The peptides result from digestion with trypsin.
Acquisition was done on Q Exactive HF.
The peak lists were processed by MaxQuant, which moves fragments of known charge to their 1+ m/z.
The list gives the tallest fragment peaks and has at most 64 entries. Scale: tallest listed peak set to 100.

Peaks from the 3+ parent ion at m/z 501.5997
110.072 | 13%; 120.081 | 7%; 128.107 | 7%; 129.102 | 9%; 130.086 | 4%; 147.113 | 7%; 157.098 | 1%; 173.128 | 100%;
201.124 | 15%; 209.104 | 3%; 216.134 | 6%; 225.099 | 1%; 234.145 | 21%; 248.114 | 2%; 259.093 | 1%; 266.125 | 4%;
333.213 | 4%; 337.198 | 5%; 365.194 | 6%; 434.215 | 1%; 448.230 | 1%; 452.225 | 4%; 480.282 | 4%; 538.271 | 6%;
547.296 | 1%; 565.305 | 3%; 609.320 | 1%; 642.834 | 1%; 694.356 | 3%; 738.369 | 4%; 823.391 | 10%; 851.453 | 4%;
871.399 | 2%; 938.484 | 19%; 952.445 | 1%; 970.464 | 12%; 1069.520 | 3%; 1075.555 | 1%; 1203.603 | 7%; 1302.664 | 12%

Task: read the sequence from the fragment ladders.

Precursor m/z = 501.5997, charge = 3+, neutral mass = 1501.777 Da.

y ions read from the C-terminal end; the starting point is water plus a proton (19.018):
y1 147.113: +128.095 = K
y2 234.145: +87.032 = S
y3 333.213: +99.068 = V
y4 480.282: +147.069 = F
y5 609.320: +129.038 = E
y6 738.369: +129.049 = E
y7 851.453: +113.084 = L/I
y8 938.484: +87.031 = S
y9 1075.555: +137.071 = H
y(n) 1203.603: +128.048 = a gap, perhaps Q, or A + G
y(n) 1302.664: +99.061 = V
From the last y ion up to MH+: 200.12 = a gap, perhaps L/I + S, or T + V

For the b series, read from the N-terminus and start from a proton (1.007):
b2 201.124: +200.117 = a gap, perhaps L/I + S, or T + V
b(n) 565.305: +364.181 = unidentified residues

Reading, N- to C-terminus: <gap 200.117>V<gap 128.048>HSLEEFVSK (unresolved stretches are given as masses). Any L could be I.

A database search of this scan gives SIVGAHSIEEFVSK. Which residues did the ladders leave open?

Gap 200.117 -> SI (200.116)
Gap 128.048 -> GA (128.059)
Peptide mass: 1501.778 Da (calculated).

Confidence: 99%
Peak assignments: imm(H) = 110.072; imm(F) = 120.081; y1-H2O = 129.102; y1-NH3 = 130.086; y1 = 147.113; int VG = 157.098; a2 = 173.128; b2 = 201.124; int AH = 209.104; y2-H2O = 216.134; int HS = 225.099; y2 = 234.145; int EE = 259.093; int GAH = 266.125; y3 = 333.213; int VGAH = 365.194; y4 = 480.282; y9 2+ = 538.271; b6-H2O = 547.296; b6 = 565.305; y5 = 609.320; y12-H2O 2+ = 642.834; y6 = 738.369; y7 = 851.453; y8 = 938.484; y9 = 1075.555; y11 = 1203.603; y12 = 1302.664